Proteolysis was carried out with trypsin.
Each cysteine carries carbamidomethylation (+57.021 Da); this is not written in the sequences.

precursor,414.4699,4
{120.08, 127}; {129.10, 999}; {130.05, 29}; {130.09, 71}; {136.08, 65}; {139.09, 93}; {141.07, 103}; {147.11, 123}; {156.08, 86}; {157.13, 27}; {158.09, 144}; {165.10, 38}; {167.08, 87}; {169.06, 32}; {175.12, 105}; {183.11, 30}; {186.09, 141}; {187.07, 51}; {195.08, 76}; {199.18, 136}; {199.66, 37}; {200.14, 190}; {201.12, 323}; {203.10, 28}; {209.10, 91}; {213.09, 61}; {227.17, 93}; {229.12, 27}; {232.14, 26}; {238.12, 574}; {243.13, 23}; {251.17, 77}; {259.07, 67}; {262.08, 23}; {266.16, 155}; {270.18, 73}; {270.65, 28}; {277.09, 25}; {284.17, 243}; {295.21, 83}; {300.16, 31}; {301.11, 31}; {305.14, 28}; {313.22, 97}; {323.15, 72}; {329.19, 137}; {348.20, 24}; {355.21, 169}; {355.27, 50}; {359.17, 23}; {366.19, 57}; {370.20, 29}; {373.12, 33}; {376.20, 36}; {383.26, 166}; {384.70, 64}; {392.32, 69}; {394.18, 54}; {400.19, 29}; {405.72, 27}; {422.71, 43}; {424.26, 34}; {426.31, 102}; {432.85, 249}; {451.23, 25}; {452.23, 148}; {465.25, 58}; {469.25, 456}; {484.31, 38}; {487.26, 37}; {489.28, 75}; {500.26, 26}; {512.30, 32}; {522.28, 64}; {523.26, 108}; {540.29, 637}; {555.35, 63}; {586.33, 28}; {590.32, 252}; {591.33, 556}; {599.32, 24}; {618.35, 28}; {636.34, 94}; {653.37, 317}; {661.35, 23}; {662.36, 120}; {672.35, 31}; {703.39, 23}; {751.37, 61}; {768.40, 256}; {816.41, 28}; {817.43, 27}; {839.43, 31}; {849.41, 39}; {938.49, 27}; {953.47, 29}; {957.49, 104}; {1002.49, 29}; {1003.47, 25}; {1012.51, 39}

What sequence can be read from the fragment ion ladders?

The precursor at m/z 414.4699, charge 4+, has a neutral mass of 1653.850 Da.

y ladder from the C-terminus, baseline water + proton = 19.018:
y1 147.11: +128.09 = K
y2 284.17: +137.06 = H
y3 355.21: +71.04 = A
y4 469.25: +114.04 = N
y5 540.29: +71.04 = A
y6 653.37: +113.08 = L/I
y7 768.40: +115.03 = D
y8 839.43: +71.03 = A
y9 953.47: +114.04 = N
How far from the last y ion to MH+? 701.39 = an unread stretch

b series, read from the N-terminus, starting from a proton (1.007):
b2 200.14: +199.13 = a gap that may be A + K (this step gives no order)
b3 313.22: +113.08 = L/I
b4 426.31: +113.09 = L/I
b5 555.35: +129.04 = E
b ion 1002.49: +447.14 = an unread stretch

Joining the ladders at b 555.35 and y 953.47: 147.05 = M(+15.99)

So far the sequence reads [199.13]LLEM[Oxidation]NADLANAHK, with masses in place of the unread parts. L stands for leucine or isoleucine, which have the same mass.

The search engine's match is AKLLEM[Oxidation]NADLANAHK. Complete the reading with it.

199.13: AK, 199.132 by calculation
Its calculated mass is 1653.851 Da, and the precursor gives 1653.850.

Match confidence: 99%
Fragment annotation:
129.10,y1-H2O
130.09,y1-NH3
147.11,y1
183.11,b2-NH3
200.14,b2
266.16,y2-H2O
270.65,y5^2+
284.17,y2
295.21,b3-H2O
301.11,NAD internal
313.22,b3
323.15,NAH internal
355.21,y3
355.27,KLL internal
384.70,y7^2+
394.18,ANAH internal
426.31,b4
452.23,y4-NH3
469.25,y4
484.31,KLLE internal
523.26,y5-NH3
540.29,y5
555.35,b5
636.34,y6-NH3
653.37,y6
751.37,y7-NH3
768.40,y7
839.43,y8
938.49,b9-CH4SO
953.47,y9
1002.49,b9